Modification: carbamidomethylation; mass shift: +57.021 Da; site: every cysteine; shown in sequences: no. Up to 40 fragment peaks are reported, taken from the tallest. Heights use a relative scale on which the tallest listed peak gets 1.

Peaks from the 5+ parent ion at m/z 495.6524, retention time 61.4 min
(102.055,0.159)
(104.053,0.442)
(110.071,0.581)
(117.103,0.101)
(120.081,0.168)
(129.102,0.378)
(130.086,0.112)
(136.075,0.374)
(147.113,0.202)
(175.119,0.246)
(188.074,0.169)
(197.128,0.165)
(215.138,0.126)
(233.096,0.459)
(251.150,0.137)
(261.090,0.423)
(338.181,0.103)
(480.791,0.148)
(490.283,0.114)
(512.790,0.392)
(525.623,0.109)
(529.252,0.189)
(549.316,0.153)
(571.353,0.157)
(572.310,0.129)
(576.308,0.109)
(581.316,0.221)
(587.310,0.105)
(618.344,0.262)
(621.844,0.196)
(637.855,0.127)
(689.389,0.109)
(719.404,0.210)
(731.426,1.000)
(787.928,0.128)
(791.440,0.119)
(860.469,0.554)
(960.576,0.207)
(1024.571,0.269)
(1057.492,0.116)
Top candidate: VQGHDYEAGGSVIHPLNLHM[Oxidation]KR [0.90]
Formula: C107H168N34O32S
Calculated mass: 2473.2285 Da
Error: -1.1 ppm
Matched intensity: 39%
Cleavages seen: 6 of 21
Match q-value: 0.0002
Protein match: Prenylcysteine oxidase 1 (Pcyox1, Q9CQF9)
Protein positions: 80-101
Peak labels:
110.071: immonium H
104.053: immonium M
512.790: y8^2+
136.075: immonium Y
1024.571: y8
175.119: y1
581.316: y9^2+
960.576: y8-CH4SO
102.055: immonium E
549.316: y9-CH4SO^2+
480.791: y8-CH4SO^2+
787.928: y14^2+
637.855: y10^2+
525.623: y14^3+
587.310: y4

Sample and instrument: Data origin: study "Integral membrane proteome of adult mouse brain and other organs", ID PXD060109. The sample was sourced from Mus musculus. The sample: genotype: wild type; material: lung; extract: integral membrane fraction (carbonate-extracted); time: adult. The digestion used trypsin.